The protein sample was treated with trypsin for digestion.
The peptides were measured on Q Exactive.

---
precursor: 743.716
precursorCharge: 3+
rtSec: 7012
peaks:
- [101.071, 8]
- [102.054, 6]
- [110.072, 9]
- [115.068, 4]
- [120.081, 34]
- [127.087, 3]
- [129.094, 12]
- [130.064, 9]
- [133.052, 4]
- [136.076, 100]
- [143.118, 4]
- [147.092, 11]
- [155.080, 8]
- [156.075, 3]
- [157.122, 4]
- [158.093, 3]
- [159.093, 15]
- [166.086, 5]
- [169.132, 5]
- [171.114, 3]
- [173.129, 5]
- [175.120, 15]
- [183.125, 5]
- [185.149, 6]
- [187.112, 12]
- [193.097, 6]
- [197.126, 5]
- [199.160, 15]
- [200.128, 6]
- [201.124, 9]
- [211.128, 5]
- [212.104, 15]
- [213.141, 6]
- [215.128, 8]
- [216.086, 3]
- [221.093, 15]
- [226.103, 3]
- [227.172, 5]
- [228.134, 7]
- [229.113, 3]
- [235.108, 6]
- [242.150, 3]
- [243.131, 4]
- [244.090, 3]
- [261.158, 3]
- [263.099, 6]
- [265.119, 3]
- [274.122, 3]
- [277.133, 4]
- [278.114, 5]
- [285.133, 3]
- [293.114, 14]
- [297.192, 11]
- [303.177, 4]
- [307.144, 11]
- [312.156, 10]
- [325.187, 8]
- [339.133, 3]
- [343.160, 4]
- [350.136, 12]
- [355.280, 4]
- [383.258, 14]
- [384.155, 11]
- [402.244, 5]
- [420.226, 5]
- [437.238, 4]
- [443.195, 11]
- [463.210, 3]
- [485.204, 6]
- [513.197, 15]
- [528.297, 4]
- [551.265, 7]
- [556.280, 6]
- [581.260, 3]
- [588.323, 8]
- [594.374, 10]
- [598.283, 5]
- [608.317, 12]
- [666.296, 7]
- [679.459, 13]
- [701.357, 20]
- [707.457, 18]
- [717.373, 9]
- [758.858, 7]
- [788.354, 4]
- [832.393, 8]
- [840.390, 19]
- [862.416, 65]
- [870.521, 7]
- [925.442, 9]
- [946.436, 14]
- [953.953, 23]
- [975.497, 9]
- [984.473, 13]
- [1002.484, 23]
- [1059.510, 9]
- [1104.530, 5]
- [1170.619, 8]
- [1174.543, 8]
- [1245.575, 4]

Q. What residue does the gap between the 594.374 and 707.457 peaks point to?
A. The interval measures 113.083 and matches leucine or isoleucine (L/I), residue mass 113.084.

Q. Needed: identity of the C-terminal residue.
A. R, that is, arginine.

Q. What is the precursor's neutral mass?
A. Neutral mass = 3 × (m/z − 1.00728) = 2228.126 Da.

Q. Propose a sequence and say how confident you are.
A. RIIPGGIYNADLNDEWVQR
Assignment confidence: high

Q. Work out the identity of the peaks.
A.
imm Y	136.076
b7	707.457
imm W	159.093
y1	175.120
PGG internal	212.104
y7	946.436
a7	679.459
b6	594.374
y8	1059.510
y5	717.373
y9	1174.543
y6	832.393
y4	588.323
b11	1170.619
IPGG internal	325.187
imm Q	101.071
b8	870.521
GGI internal	228.134
imm E	102.054
y3	402.244
y10	1245.575
a3	355.280
b10++	528.297
y2	303.177
DLN internal	343.160
y1-NH3	158.093
b2-NH3++	127.087

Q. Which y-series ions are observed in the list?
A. y1, y2, y3, y4, y5, y6, y7, y8, y9 and y10.